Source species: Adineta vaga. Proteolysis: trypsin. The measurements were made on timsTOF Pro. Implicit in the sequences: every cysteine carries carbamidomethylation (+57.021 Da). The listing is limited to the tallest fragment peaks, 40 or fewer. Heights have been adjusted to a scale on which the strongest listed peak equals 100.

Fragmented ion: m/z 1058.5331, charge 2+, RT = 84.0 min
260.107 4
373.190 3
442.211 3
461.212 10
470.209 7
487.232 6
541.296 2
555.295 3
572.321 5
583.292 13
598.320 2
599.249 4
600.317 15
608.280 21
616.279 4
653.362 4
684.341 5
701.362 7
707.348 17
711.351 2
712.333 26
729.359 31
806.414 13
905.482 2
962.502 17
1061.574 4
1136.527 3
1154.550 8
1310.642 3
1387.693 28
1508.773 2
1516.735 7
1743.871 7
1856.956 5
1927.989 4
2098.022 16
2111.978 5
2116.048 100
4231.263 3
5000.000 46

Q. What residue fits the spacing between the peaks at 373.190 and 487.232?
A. The difference is 114.042, which corresponds to asparagine (N), residue mass 114.043.

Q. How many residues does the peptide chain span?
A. Number of residues: 20.

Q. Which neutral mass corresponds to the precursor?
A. Applying (m/z − 1.00728) × 2 yields 2115.052 Da.

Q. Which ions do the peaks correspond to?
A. 461.212 = y4, 608.280 = y5 +F, 707.348 = y6 +V, 806.414 = y7 +V, 905.482 = y8 +V, 962.502 = y9 +G, 1061.574 = y10 +V, 1387.693 = y13 +PDN, 1516.735 = y14 +E, 1743.871 = y16 +NL, 1856.956 = y17 +L, 1927.989 = y18 +A, 260.107 = b3 +GMA, 373.190 = b4 +L, 487.232 = b5 +N, 600.317 = b6 +L, 729.359 = b7 +E, 1154.550 = b11, 1310.642 = b13 +GV, 1508.773 = b15 +VV, 470.209 = b5-NH3, 583.292 = b6-NH3, 711.351 = b7-H2O, 712.333 = b7-NH3, 572.321 = a6, 701.362 = a7, 2116.048 = parent

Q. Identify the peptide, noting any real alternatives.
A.
- GMALNLEPDNVGVVVFGNDR - 0.99

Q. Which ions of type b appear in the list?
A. b3, b4, b5, b6, b7, b11, b13 and b15.

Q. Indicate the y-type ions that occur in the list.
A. y4, y5, y6, y7, y8, y9, y10, y13, y14, y16, y17 and y18.

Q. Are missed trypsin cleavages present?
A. No missed sites.